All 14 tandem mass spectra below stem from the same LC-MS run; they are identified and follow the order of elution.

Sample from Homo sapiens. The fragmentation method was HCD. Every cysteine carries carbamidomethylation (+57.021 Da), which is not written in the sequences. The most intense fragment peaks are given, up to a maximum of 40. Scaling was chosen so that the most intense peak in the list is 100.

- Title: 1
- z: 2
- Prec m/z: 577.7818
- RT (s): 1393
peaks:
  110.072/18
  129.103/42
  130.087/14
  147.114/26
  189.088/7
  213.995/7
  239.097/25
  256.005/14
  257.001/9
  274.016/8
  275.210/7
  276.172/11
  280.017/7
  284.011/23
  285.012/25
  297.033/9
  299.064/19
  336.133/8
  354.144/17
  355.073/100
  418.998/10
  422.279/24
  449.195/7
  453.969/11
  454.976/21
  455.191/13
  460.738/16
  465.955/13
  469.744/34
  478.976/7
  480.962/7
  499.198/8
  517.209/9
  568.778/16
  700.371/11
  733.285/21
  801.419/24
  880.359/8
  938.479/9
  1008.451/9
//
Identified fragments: 147.114 y1, 275.210 y2, 422.279 y3, 700.371 y5, 801.419 y6, 938.479 y7, 469.744 y7++, 354.144 b3, 455.191 b4, 733.285 b6, 880.359 b7, 1008.451 b8, 129.103 y1-H2O, 130.087 y1-NH3, 460.738 y7-H2O++, 336.133 b3-H2O, 189.088 a2, 568.778 prec-H2O++, 276.172 int FK, 517.209 int HTYD, 110.072 imm. H
Best match: SEHTYDFKK
Confidence in the match: confident
Calculated monoisotopic mass: 1153.5404 Da
Protein: Ribonucleoside-diphosphate reductase large subunit (RRM1, P23921)
Location: 457-465

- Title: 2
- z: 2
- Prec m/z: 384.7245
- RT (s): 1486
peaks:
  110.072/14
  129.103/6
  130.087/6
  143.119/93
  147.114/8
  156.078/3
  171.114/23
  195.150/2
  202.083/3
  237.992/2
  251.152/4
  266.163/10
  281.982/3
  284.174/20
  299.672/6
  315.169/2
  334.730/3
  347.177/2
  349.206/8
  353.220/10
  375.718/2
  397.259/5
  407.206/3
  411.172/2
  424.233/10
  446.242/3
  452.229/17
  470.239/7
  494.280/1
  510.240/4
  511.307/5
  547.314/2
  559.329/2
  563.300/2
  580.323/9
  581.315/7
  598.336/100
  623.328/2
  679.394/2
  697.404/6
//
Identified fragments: 147.114 y1, 284.174 y2, 397.259 y3, 511.307 y4, 598.336 y5, 299.672 y5++, 697.404 y6, 349.206 y6++, 171.114 b2, 129.103 y1-H2O, 130.087 y1-NH3, 266.163 y2-H2O, 494.280 y4-NH3, 580.323 y5-H2O, 581.315 y5-NH3, 679.394 y6-H2O, 143.119 a2, 375.718 prec-H2O++, 202.083 int SN, 251.152 int LH, 315.169 int SNL, 452.229 int SNLH, 110.072 imm. H
Best match: AVSNLHK
Confidence in the match: confident
Calculated monoisotopic mass: 767.4290 Da
Protein: Ribonucleoside-diphosphate reductase large subunit (RRM1, P23921)
Location: 82-88

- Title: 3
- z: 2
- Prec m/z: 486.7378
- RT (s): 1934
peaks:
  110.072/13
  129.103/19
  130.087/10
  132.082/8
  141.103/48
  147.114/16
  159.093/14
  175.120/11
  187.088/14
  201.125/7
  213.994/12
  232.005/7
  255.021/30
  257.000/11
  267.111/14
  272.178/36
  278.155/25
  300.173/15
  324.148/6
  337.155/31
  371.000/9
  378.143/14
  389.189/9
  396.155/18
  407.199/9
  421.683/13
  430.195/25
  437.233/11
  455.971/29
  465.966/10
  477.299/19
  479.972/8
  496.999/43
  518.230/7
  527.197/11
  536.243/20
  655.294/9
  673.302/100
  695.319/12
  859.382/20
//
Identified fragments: 147.114 y1, 278.155 y2, 407.199 y3, 536.243 y4, 673.302 y5, 337.155 y5++, 859.382 y6, 430.195 y6++, 300.173 b2, 437.233 b3, 695.319 b5, 129.103 y1-H2O, 130.087 y1-NH3, 389.189 y3-H2O, 518.230 y4-H2O, 655.294 y5-H2O, 421.683 y6-NH3++, 272.178 a2, 267.111 int HE, 324.148 int WH, 378.143 int HEE-H2O, 396.155 int HEE, 527.197 int HEEM, 110.072 imm. H, 159.093 imm. W
Best match: LWHEEMK
Confidence in the match: confident
Calculated monoisotopic mass: 971.4535 Da
Protein: Ribonucleoside-diphosphate reductase large subunit (RRM1, P23921)
Location: 650-656

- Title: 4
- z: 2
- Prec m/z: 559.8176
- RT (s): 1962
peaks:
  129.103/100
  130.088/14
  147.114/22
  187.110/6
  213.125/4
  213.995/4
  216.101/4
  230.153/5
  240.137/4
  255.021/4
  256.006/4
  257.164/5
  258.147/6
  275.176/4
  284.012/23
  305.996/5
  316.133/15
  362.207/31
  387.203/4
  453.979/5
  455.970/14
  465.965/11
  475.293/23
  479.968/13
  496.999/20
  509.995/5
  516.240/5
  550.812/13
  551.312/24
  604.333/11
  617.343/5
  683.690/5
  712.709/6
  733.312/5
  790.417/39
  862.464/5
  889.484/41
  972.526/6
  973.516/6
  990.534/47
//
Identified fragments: 147.114 y1, 275.176 y2, 362.207 y3, 475.293 y4, 604.333 y5, 790.417 y6, 889.484 y7, 990.534 y8, 230.153 b2, 972.526 b8, 129.103 y1-H2O, 130.088 y1-NH3, 257.164 y2-H2O, 258.147 y2-NH3, 387.203 y6-NH3++, 973.516 y8-NH3, 213.125 b2-NH3, 550.812 prec-H2O++, 551.312 prec-NH3++, 216.101 int SQ, 316.133 int WE
Best match: KTVWEISQK
Confidence in the match: confident
Calculated monoisotopic mass: 1117.6132 Da
Protein: Ribonucleoside-diphosphate reductase large subunit (RRM1, P23921)
Location: 681-689

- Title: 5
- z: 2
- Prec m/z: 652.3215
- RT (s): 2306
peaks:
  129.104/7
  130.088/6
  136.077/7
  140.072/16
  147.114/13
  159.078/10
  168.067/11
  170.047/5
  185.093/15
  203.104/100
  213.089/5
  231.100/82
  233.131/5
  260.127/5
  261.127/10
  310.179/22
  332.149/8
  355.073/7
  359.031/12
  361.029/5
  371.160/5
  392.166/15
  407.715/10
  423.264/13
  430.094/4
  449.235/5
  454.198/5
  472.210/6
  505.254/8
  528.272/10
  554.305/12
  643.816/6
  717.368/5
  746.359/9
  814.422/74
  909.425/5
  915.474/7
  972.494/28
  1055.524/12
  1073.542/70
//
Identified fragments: 147.114 y1, 310.179 y2, 423.264 y3, 554.305 y4, 717.368 y5, 814.422 y6, 407.715 y6++, 915.474 y7, 972.494 y8, 1073.542 y9, 231.100 b2, 332.149 b3, 129.104 y1-H2O, 130.088 y1-NH3, 449.235 y7-H2O++, 1055.524 y9-H2O, 528.272 y9-H2O++, 213.089 b2-H2O, 371.160 b4-H2O, 472.210 b5-H2O, 203.104 a2, 159.078 int TG, 233.131 int PY-CO, 260.127 int TGT, 261.127 int PY, 392.166 int PYM, 505.254 int PYML, 136.077 imm. Y
Best match: TETGTPYMLYK
Confidence in the match: confident
Calculated monoisotopic mass: 1302.6166 Da
Protein: Ribonucleoside-diphosphate reductase large subunit (RRM1, P23921)
Location: 398-408

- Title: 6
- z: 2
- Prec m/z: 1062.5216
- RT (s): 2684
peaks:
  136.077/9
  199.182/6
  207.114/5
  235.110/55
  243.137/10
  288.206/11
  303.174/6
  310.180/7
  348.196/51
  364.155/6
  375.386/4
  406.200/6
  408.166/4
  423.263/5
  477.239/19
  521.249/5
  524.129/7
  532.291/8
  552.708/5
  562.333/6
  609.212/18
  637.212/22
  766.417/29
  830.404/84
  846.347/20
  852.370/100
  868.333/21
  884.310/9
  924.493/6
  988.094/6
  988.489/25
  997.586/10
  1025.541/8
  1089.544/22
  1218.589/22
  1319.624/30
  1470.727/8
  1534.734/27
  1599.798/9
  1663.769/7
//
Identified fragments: 310.180 y2, 423.263 y3, 830.404 y6, 988.489 y8, 1089.544 y9, 1218.589 y10, 1319.624 y11, 1534.734 y13, 1663.769 y14, 235.110 b2, 348.196 b3, 766.417 y6-CH4SO, 924.493 y8-CH4SO, 1025.541 y9-CH4SO, 1470.727 y13-CH4SO, 207.114 a2, 243.137 int IE, 408.166 int PYM[Oxidation], 521.249 int PYM[Oxidation]L, 136.077 imm. Y
Best match: YAIIESQTETGTPYM[Oxidation]LYK
Confidence in the match: confident
Calculated monoisotopic mass: 2123.0133 Da
Protein: Ribonucleoside-diphosphate reductase large subunit (RRM1, P23921)
Location: 391-408

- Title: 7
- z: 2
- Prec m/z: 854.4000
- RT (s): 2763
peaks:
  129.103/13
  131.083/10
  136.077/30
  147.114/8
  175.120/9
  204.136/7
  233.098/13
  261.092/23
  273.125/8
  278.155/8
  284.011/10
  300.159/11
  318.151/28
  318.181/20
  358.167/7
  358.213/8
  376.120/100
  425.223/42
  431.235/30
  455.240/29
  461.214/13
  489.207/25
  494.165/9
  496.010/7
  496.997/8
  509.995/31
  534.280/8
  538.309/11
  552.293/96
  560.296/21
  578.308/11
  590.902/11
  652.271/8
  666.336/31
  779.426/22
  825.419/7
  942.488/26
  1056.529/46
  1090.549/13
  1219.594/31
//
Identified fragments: 147.114 y1, 204.136 y2, 318.181 y3, 455.240 y4, 552.293 y5, 666.336 y6, 779.426 y7, 942.488 y8, 1056.529 y9, 1219.594 y10, 261.092 b2, 376.120 b3, 489.207 b4, 652.271 b5, 129.103 y1-H2O, 233.098 a2, 461.214 a4, 136.077 imm. Y
Best match: MEDLYNYINPHNGK
Confidence in the match: confident
Calculated monoisotopic mass: 1706.7723 Da
Protein: Ribonucleoside-diphosphate reductase large subunit (RRM1, P23921)
Location: 98-111

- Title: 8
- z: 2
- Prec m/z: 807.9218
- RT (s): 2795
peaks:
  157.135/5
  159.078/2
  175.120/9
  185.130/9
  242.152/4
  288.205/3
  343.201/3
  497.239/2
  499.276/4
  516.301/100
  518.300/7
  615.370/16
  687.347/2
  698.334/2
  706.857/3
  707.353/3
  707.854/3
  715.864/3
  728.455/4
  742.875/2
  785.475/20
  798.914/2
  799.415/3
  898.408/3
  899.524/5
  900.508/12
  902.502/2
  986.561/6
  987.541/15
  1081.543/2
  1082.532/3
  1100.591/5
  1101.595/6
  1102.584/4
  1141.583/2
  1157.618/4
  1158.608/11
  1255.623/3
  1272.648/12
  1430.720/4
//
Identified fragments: 175.120 y1, 288.205 y2, 516.301 y4, 615.370 y5, 728.455 y6, 785.475 y7, 900.508 y8, 987.541 y9, 1158.608 y11, 1272.648 y12, 687.347 y13++, 1430.720 y14, 715.864 y14++, 185.130 b2, 242.152 b3, 343.201 b4, 499.276 y4-NH3, 1141.583 y11-NH3, 1255.623 y12-NH3, 706.857 y14-H2O++, 707.353 y14-NH3++, 742.875 y15-NH3++, 497.239 b6-NH3, 1081.543 b12-H2O, 157.135 a2, 798.914 prec-H2O++, 799.415 prec-NH3++, 159.078 int GT, 707.854 y14-NH3++ iso1
Best match: IAGTNGNSN[Deamidated]GLVPMLR
Confidence in the match: fairly confident
Lower-ranked matches: IAGTN[Deamidated]GNSNGLVPMLR, doubtful
Positional isomers that this scan does not fully resolve.
Calculated monoisotopic mass: 1613.8195 Da
Protein: Ribonucleoside-diphosphate reductase large subunit (RRM1, P23921)
Location: 262-277

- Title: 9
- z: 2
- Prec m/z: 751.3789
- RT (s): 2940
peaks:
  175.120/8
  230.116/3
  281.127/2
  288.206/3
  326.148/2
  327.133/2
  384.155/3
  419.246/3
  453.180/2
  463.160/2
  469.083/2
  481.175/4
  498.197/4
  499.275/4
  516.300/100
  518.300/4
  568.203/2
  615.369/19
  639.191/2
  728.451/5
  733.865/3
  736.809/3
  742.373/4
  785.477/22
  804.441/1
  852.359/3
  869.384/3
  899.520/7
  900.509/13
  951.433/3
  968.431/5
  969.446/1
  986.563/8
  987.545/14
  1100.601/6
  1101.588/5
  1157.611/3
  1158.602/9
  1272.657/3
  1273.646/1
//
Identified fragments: 175.120 y1, 288.206 y2, 419.246 y3, 516.300 y4, 615.369 y5, 728.451 y6, 785.477 y7, 900.509 y8, 987.545 y9, 1101.588 y10, 1158.602 y11, 1272.657 y12, 230.116 b3, 499.275 y4-NH3, 326.148 b4-H2O, 327.133 b4-NH3, 384.155 b5-NH3, 498.197 b6-NH3, 869.384 b10-H2O, 969.446 b11-NH3, 742.373 prec-H2O++
Best match: AGTNGNSN[Deamidated]GLVPMLR
Confidence in the match: fairly confident
Lower-ranked matches: AGTNGN[Deamidated]SNGLVPMLR, doubtful
Positional isomers that this scan does not fully resolve.
Calculated monoisotopic mass: 1500.7355 Da
Protein: Ribonucleoside-diphosphate reductase large subunit (RRM1, P23921)
Location: 263-277

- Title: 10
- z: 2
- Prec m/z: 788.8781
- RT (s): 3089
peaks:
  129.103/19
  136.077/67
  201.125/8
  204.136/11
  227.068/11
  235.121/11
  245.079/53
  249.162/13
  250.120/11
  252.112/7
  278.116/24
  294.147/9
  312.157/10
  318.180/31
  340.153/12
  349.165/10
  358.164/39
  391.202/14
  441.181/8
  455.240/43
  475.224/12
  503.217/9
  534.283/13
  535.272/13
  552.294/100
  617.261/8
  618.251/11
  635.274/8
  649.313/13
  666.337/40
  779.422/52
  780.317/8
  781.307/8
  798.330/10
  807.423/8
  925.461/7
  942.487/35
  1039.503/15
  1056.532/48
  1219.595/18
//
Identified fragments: 204.136 y2, 318.180 y3, 455.240 y4, 552.294 y5, 666.337 y6, 779.422 y7, 942.487 y8, 1056.532 y9, 1219.595 y10, 245.079 b2, 358.164 b3, 635.274 b5, 798.330 b6, 129.103 y1-H2O, 535.272 y5-NH3, 649.313 y6-NH3, 925.461 y8-NH3, 1039.503 y9-NH3, 227.068 b2-H2O, 340.153 b3-H2O, 503.217 b4-H2O, 617.261 b5-H2O, 618.251 b5-NH3, 781.307 b6-NH3, 235.121 int PH, 250.120 int YN-CO, 252.112 int HN, 278.116 int YN, 349.165 int NPH, 391.202 int LYN, 441.181 int YNY, 136.077 imm. Y
Best match: EDLYNYINPHNGK
Confidence in the match: confident
Calculated monoisotopic mass: 1575.7318 Da
Protein: Ribonucleoside-diphosphate reductase large subunit (RRM1, P23921)
Location: 99-111

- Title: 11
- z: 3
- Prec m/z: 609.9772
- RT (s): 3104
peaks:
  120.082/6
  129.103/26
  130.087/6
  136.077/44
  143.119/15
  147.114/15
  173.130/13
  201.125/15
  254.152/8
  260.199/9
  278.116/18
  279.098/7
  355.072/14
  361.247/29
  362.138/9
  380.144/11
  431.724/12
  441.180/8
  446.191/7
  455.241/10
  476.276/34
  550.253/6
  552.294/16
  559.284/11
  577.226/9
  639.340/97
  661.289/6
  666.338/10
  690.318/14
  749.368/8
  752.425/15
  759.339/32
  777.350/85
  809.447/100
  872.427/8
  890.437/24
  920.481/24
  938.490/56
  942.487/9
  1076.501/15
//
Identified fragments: 147.114 y1, 260.199 y2, 361.247 y3, 476.276 y4, 639.340 y5, 752.425 y6, 809.447 y7, 938.490 y8, 201.125 b2, 690.318 b6, 777.350 b7, 890.437 b8, 1076.501 b10, 129.103 y1-H2O, 130.087 y1-NH3, 920.481 y8-H2O, 759.339 b7-H2O, 872.427 b8-H2O, 173.130 a2, 279.098 int YD, 446.191 int KDDS, 136.077 imm. Y
Best match: LSMKDDSIEGIYDTLK
Confidence in the match: confident
Calculated monoisotopic mass: 1826.8972 Da
Protein: Ribonucleoside-diphosphate reductase large subunit (RRM1, P23921)
Location: 221-236

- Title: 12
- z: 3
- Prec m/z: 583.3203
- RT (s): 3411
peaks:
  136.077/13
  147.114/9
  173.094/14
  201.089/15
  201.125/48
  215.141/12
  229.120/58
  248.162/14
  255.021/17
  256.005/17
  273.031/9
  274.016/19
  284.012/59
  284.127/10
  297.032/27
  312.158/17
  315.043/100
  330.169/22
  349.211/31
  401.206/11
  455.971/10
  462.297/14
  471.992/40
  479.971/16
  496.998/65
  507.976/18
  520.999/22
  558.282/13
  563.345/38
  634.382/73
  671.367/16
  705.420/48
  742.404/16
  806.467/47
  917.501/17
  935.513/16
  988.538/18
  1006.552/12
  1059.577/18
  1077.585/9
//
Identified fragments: 147.114 y1, 248.162 y2, 349.211 y3, 462.297 y4, 563.345 y5, 634.382 y6, 705.420 y7, 806.467 y8, 935.513 y9, 1006.552 y10, 1077.585 y11, 229.120 b2, 558.282 b5, 671.367 b6, 742.404 b7, 917.501 y9-H2O, 988.538 y10-H2O, 1059.577 y11-H2O, 201.125 a2, 173.094 int TA, 201.089 int AE, 215.141 int TL, 312.158 int LDT-H2O, 330.169 int LDT, 401.206 int DTLA
Best match: VELDTLAAETAATLTTK
Confidence in the match: confident
Calculated monoisotopic mass: 1746.9251 Da
Protein: Ribonucleoside-diphosphate reductase large subunit (RRM1, P23921)
Location: 54-70

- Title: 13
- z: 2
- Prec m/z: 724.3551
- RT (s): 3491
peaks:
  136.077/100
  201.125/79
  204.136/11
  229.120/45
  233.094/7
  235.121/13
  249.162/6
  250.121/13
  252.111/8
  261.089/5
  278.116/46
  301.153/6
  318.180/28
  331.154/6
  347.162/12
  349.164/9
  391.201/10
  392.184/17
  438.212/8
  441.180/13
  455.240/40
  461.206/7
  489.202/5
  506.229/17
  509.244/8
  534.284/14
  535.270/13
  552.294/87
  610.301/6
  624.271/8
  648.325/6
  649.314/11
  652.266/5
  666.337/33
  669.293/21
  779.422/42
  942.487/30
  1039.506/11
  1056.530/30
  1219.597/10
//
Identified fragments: 204.136 y2, 318.180 y3, 455.240 y4, 552.294 y5, 666.337 y6, 779.422 y7, 942.487 y8, 1056.530 y9, 1219.597 y10, 610.301 y10++, 229.120 b2, 392.184 b3, 506.229 b4, 669.293 b5, 301.153 y3-NH3, 438.212 y4-NH3, 535.270 y5-NH3, 649.314 y6-NH3, 1039.506 y9-NH3, 489.202 b4-NH3, 652.266 b5-NH3, 201.125 a2, 235.121 int PH, 250.121 int YN-CO, 252.111 int HN, 278.116 int YN, 349.164 int NPH, 391.201 int LYN, 441.180 int YNY, 136.077 imm. Y
Best match: DLYNYINPHNGK
Confidence in the match: confident
Calculated monoisotopic mass: 1446.6892 Da
Protein: Ribonucleoside-diphosphate reductase large subunit (RRM1, P23921)
Location: 100-111

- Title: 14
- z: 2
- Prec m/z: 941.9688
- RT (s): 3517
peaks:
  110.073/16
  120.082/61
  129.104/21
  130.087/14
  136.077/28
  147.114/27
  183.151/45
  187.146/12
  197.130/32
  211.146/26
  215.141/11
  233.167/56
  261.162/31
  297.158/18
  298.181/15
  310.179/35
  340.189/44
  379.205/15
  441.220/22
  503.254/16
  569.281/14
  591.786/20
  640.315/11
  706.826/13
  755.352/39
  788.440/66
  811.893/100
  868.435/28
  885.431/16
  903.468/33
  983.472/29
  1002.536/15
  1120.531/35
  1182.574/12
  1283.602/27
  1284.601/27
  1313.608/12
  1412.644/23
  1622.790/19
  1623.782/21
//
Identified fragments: 147.114 y1, 310.179 y2, 441.220 y3, 569.281 y4, 755.352 y5, 983.472 y7, 1120.531 y8, 1283.602 y9, 1412.644 y10, 706.826 y10++, 1622.790 y12, 811.893 y12++, 885.431 y13++, 261.162 b2, 129.104 y1-H2O, 130.087 y1-NH3, 233.167 a2, 183.151 int PI-CO, 211.146 int PI, 340.189 int PIE, 503.254 int PIEY, 640.315 int PIEYH, 110.073 imm. H, 120.082 imm. F, 136.077 imm. Y, 1284.601 y9 iso1, 1623.782 y12 iso1
Best match: IFPIEYHDIWQMYK
Confidence in the match: confident
Calculated monoisotopic mass: 1881.9124 Da
Protein: Ribonucleoside-diphosphate reductase subunit M2 (RRM2, P31350)
Location: 82-95